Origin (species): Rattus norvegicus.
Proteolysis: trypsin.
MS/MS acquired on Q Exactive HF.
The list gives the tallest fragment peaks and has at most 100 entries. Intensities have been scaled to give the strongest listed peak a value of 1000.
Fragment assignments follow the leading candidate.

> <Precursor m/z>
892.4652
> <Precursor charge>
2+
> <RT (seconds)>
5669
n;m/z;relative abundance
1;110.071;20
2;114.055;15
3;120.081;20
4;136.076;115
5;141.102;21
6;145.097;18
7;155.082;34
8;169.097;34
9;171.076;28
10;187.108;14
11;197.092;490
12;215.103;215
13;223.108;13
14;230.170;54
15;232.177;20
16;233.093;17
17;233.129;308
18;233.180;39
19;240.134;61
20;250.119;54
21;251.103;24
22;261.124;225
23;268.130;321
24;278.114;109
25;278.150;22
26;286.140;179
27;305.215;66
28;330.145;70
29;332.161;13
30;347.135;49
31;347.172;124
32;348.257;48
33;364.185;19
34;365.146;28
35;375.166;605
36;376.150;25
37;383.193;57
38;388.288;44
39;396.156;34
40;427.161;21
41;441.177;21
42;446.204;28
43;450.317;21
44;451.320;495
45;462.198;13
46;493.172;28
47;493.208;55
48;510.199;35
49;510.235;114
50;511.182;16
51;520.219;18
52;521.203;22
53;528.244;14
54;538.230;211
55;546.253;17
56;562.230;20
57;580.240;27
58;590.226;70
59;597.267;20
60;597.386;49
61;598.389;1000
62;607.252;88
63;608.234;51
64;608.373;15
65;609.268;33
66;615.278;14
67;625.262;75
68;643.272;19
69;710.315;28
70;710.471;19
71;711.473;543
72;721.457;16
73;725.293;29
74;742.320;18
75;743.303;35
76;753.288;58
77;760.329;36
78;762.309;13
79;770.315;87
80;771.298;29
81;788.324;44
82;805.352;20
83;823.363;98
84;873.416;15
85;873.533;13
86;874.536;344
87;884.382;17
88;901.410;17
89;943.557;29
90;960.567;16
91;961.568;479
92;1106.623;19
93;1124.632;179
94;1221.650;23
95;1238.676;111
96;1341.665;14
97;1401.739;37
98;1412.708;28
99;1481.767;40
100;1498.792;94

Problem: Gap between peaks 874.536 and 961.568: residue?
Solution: Gap 87.032: serine (S), residue mass 87.032.

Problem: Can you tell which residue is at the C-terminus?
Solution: Lysine, i.e. K.

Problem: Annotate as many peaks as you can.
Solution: 451.320 y1 +K[+304.2071] | 598.389 y2 +F | 711.473 y3 +I | 874.536 y4 +Y | 961.568 y5 +S | 1124.632 y6 +Y | 1238.676 y7 +N | 1401.739 y8 +Y | 1498.792 y9 +P | 114.055 b1 +[+42.0106]-A | 215.103 b2 +T | 286.140 b3 +A | 383.193 b4 +P | 546.253 b5 +Y | 823.363 b7 +NY | 943.557 y5-H2O | 1106.623 y6-H2O | 1221.650 y7-NH3 | 1481.767 y9-NH3 | 197.092 b2-H2O | 268.130 b3-H2O | 528.244 b5-H2O | 643.272 b6-NH3 | 805.352 b7-H2O | 187.108 a2 | 141.102 int. AP-CO | 169.097 int. AP | 223.108 int. YS-CO | 233.093 int. YS-H2O | 233.129 int. PY-CO | 250.119 int. YN-CO | 251.103 int. YS | 261.124 int. PY | 278.114 int. YN | 332.161 int. APY | 347.135 int. NYS-H2O | 364.185 int. SYI | 365.146 int. NYS | 375.166 int. PYN | 441.177 int. YNY | 446.204 int. APYN | 538.230 int. PYNY | 625.262 int. PYNYS | 788.324 int. PYNYSY | 120.081 Imm-F | 136.076 Imm-Y | 305.215 whole tag

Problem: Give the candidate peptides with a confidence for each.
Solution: [+42.0106]-ATAPYNYSYIFK[+304.2071] [almost certain]

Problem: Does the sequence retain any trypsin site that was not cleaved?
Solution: No missed sites.

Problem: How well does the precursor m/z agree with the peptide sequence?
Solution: Taking 892.4649 as the calculated m/z, the error equals +0.3 ppm.

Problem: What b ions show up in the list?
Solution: b1, b2, b3, b4, b5 and b7.